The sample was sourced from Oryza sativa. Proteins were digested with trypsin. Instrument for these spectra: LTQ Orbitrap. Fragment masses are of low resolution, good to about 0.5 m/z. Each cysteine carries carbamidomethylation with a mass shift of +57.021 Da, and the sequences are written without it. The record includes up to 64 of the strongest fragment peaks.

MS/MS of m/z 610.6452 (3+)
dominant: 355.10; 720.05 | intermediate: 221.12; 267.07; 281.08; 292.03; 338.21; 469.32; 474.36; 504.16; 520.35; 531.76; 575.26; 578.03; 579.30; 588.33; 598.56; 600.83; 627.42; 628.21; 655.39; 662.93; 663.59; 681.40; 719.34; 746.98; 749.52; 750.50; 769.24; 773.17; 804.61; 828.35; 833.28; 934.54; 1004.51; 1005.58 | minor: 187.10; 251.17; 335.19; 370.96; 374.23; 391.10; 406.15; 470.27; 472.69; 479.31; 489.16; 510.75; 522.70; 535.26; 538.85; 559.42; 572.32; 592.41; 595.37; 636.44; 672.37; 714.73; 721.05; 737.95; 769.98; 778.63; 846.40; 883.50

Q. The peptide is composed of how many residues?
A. 17 residues long.

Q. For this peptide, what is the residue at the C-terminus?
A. Arginine [R].

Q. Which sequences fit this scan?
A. VHTAAAPVVTDLGEMYR
Probability correct: 0.99
Alternative assignments: -

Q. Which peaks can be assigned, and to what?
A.
y3: 469.32
y5: 655.39
y7: 883.50
y16+++: 578.03
b8++: 374.23
b9: 846.40
b10++: 474.36
b11++: 531.76
b11+++: 355.10
b12++: 588.33
b14++: 681.40
y2 or b3: 338.21
y14++ or b15++: 746.98